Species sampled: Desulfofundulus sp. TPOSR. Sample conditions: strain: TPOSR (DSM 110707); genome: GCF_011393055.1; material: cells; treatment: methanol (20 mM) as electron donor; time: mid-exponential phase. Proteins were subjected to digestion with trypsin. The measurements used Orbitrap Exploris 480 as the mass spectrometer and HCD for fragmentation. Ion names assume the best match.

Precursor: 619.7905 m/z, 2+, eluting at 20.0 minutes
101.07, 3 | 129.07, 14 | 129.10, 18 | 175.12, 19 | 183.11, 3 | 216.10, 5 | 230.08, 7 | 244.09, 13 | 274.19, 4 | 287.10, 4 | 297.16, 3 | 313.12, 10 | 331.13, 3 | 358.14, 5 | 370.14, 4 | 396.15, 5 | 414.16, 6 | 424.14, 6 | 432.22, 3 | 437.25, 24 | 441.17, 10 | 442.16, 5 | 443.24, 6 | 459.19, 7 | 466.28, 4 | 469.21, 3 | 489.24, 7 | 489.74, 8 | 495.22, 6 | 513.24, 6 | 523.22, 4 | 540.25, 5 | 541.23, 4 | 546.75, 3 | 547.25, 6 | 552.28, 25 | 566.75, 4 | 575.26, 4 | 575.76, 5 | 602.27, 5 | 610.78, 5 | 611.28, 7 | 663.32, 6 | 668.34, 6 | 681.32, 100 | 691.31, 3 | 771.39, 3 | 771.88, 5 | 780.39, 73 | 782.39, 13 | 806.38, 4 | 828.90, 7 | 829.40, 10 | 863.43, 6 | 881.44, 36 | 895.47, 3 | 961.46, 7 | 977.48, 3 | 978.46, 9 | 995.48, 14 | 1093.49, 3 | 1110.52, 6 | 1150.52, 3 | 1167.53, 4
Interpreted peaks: a2 (101.07); b2 (129.07); y1 (175.12); a3 (216.10); int(DN) (230.08); b3 (244.09); y2 (274.19); int(GDN) (287.10); int(DNT-H2O) (313.12); int(DNT) (331.13); b4 (358.14); y7-H2O^2 (432.22); y3 (437.25); b5-H2O (441.17); b5 (459.19); y8-H2O^2 (489.24); y8-NH3^2 (489.74); b6-H2O (540.25); b6-NH3 (541.23); y9-H2O^2 (546.75); y9-NH3^2 (547.25); y4 (552.28); y10-H2O^2 (575.26); y10-NH3^2 (575.76); precursor-H2O^2 (610.78); precursor-NH3^2 (611.28); y5-H2O (663.32); y5 (681.32); y6 (780.39); y7-H2O (863.43); y7 (881.44); y8-H2O (977.48); y8-NH3 (978.46); y8 (995.48); y9-NH3 (1093.49); y9 (1110.52); y10 (1167.53)
Candidates, best first:
  AGDNTVEDYVR: 99%
Modified residues: none | Formula: C51H79N15O21 | Monoisotopic mass: 1237.5575 Da | Precursor mass error: +7.2 ppm | Bond coverage: 10 of 10 | Neutral mass: 1237.566 Da